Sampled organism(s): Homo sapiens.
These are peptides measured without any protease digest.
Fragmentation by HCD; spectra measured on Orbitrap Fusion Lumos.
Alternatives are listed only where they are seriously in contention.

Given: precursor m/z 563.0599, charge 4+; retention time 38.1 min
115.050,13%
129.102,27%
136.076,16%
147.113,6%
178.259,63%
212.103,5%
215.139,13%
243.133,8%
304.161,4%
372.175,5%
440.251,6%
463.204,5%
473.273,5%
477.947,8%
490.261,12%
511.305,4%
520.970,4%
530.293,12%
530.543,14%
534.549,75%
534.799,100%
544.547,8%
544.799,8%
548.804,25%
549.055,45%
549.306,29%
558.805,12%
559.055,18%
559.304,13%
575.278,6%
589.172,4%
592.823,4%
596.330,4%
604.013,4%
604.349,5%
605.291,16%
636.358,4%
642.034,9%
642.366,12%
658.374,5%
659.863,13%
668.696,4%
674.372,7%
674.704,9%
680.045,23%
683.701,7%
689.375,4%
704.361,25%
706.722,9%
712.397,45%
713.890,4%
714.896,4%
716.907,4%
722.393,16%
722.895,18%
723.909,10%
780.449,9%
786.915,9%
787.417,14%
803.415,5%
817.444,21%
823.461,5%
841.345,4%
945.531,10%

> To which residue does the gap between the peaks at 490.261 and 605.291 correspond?
Subtraction gives 115.030, which matches the residue mass of aspartate (D) (115.027).

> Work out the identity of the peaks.
b2	115.050
y1-H2O	129.102
y1	147.113
b3	212.103
y11+++	440.251
int(PNNH)	463.204
y8++	473.273
y4	490.261
y18++++	534.549
y18++++ iso1	534.799
y19++++	548.804
y19++++ iso1	549.055
y19++++ iso2	549.306
parent-NH3++++	558.805
parent-NH3++++ iso1	559.055
parent-NH3++++ iso2	559.304
y15+++	604.013
y15+++ iso1	604.349
y5	605.291
y16+++	642.034
y16+++ iso1	642.366
y11++	659.863
y17+++	680.045
int(PNNHLL)	689.375
y6	704.361
y18+++	712.397
y12-H2O++	714.896
b13++	716.907
y12++	723.909
y13++	780.449
b8	803.415
y7	817.444
y8	945.531

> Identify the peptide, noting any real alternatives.
GGPNNHLLKNMKKIVDQNTK (0.99)